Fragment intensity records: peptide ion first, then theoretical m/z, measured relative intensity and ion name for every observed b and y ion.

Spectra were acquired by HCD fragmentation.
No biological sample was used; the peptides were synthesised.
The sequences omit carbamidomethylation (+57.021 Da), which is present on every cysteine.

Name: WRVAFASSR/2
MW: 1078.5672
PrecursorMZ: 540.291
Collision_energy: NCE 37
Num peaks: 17
175.119 59 y_1
262.151 7 y_2
330.684 2 b_5(2+)
343.188 31 b_2
349.183 7 y_3
366.203 1 b_6(2+)
420.220 24 y_4
442.256 4 b_3
447.251 20 y_8(2+)
513.293 12 b_4
567.289 30 y_5
638.326 62 y_6
660.362 19 b_5
731.399 26 b_6
737.394 100 y_7
818.431 14 b_7
905.463 8 b_8

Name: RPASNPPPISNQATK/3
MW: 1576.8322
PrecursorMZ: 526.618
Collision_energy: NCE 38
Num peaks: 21
147.113 4 y_1
248.160 5 y_2
254.161 2 b_2
263.640 1 b_5(2+)
312.167 4 b_6(2+)
319.198 2 y_3
325.198 2 b_3
360.693 2 b_7(2+)
412.230 5 b_4
429.738 3 y_8(2+)
447.256 2 y_4
478.264 9 y_9(2+)
526.273 100 b_5
526.790 3 y_10(2+)
561.299 2 y_5
623.326 2 b_6
627.328 2 y_12(2+)
648.331 11 y_6
761.415 5 y_7
858.468 25 y_8
955.521 11 y_9

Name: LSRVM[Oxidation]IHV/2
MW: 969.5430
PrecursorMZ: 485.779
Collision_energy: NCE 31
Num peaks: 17
118.086 20 y_1
201.123 5 b_2
255.145 87 y_2
302.168 21 b_5(2+)
357.224 9 b_3
368.229 7 y_3
385.721 1 y_6(2+)
427.239 64 b_7(2+)
429.237 5 y_7(2+)
456.293 6 b_4
515.265 3 y_4
603.328 48 b_5
614.333 4 y_5
716.412 100 b_6
770.434 1 y_6
853.471 9 b_7
857.466 3 y_7

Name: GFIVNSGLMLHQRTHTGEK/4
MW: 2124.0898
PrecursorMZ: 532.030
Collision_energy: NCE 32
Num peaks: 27
147.113 19 y_1
205.097 23 b_2
318.181 13 b_3
333.177 8 y_3
434.225 13 y_4
478.749 4 y_8(2+)
484.258 4 y_12(3+)
532.275 100 y_14(3+)
547.279 14 y_9(2+)
564.631 6 b_15(3+)
570.290 4 y_15(3+)
571.283 5 y_5
598.314 5 b_16(3+)
603.821 14 y_10(2+)
618.325 5 b_6
660.335 9 b_18(3+)
669.341 25 y_11(2+)
672.331 5 y_6
725.883 16 y_12(2+)
727.390 4 b_13(2+)
754.394 30 y_13(2+)
797.910 46 y_14(2+)
828.432 7 y_7
854.931 50 y_15(2+)
904.465 11 y_16(2+)
956.491 5 y_8
1093.550 7 y_9

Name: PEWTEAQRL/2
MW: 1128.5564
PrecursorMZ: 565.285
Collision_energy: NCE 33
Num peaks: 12
227.103 60 b_2
288.203 4 y_2
413.182 9 b_3
416.262 5 y_3
487.299 23 y_4
499.738 2 b_8(2+)
514.230 3 b_4
616.341 26 y_5
643.272 1 b_5
717.389 59 y_6
903.468 100 y_7
1032.511 42 y_8

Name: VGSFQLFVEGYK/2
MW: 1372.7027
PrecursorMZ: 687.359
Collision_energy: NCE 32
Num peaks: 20
147.113 18 y_1
157.097 34 b_2
244.129 39 b_3
310.176 7 y_2
367.198 46 y_3
371.692 2 y_6(2+)
391.198 5 b_4
492.263 3 y_8(2+)
496.240 48 y_4
519.256 4 b_5
565.798 4 y_9(2+)
595.309 39 y_5
632.340 3 b_6
742.377 93 y_6
779.409 2 b_7
855.461 100 y_7
983.520 67 y_8
1130.588 17 y_9
1217.620 14 y_10
1274.642 27 y_11

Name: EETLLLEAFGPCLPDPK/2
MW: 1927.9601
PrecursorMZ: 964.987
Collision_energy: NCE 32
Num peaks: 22
147.113 5 y_1
244.166 100 y_2
259.092 21 b_2
359.193 3 y_3
360.140 41 b_3
456.245 71 y_4
473.224 27 b_4
569.329 15 y_5
586.308 25 b_5
699.392 7 b_6
729.360 3 y_6
826.413 40 y_7
828.435 8 b_7
883.434 70 y_8
899.472 5 b_8
900.466 3 y_16(2+)
1030.503 41 y_9
1101.540 41 y_10
1103.562 6 b_10
1230.582 33 y_11
1343.666 26 y_12
1456.750 9 y_13

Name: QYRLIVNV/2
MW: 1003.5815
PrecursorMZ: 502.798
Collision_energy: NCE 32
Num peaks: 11
118.086 43 y_1
232.129 65 y_2
337.703 6 b_5(2+)
444.259 13 b_7(2+)
448.230 10 b_3
561.314 34 b_4
674.398 100 b_5
713.467 8 y_6
773.467 99 b_6
876.530 9 y_7
887.510 55 b_7

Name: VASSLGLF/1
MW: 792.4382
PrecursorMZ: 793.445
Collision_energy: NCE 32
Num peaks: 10
166.086 18 y_1
171.113 97 b_2
258.145 100 b_3
279.170 31 y_2
336.192 15 y_3
345.177 89 b_4
449.276 17 y_4
458.261 65 b_5
515.282 49 b_6
628.366 25 b_7

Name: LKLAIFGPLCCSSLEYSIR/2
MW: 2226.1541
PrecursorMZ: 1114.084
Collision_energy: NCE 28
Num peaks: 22
175.119 7 y_1
242.186 23 b_2
355.270 10 b_3
375.235 10 y_3
426.307 58 b_4
538.298 25 y_4
539.392 79 b_5
667.341 9 y_5
686.460 100 b_6
743.481 64 b_7
771.358 18 y_13(2+)
780.425 7 y_6
844.892 23 y_14(2+)
901.434 9 y_15(2+)
953.618 9 b_9
993.495 27 y_17(2+)
1057.542 20 y_18(2+)
1274.550 28 y_10
1484.687 70 y_12
1541.709 97 y_13
1688.777 58 y_14
1801.861 11 y_15

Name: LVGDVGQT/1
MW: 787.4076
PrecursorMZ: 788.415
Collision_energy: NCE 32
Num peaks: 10
213.160 50 b_2
248.124 15 y_2
270.181 12 b_3
305.146 10 y_3
385.208 100 b_4
404.214 10 y_4
484.277 25 b_5
541.298 9 b_6
576.262 4 y_6
669.357 9 b_7

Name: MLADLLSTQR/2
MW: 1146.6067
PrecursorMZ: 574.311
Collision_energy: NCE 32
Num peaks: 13
175.119 4 y_1
245.132 37 b_2
303.178 2 y_2
316.169 9 b_3
404.225 6 y_3
431.196 10 b_4
491.257 34 y_4
544.280 4 b_5
604.341 39 y_5
717.425 28 y_6
832.452 38 y_7
903.489 100 y_8
1016.573 15 y_9

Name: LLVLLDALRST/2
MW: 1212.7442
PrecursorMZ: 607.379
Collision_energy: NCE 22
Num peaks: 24
120.066 3 y_1
207.098 19 y_2
227.175 100 b_2
326.244 79 b_3
363.199 25 y_3
439.328 54 b_4
444.761 3 y_8(2+)
476.283 21 y_4
494.295 31 y_9(2+)
504.334 40 b_9(2+)
547.320 21 y_5
547.850 12 b_10(2+)
550.837 6 y_10(2+)
552.412 28 b_5
662.347 96 y_6
667.439 9 b_6
738.476 12 b_7
775.431 90 y_7
851.560 9 b_8
888.515 85 y_8
987.583 71 y_9
1007.661 21 b_9
1094.693 3 b_10
1100.667 4 y_10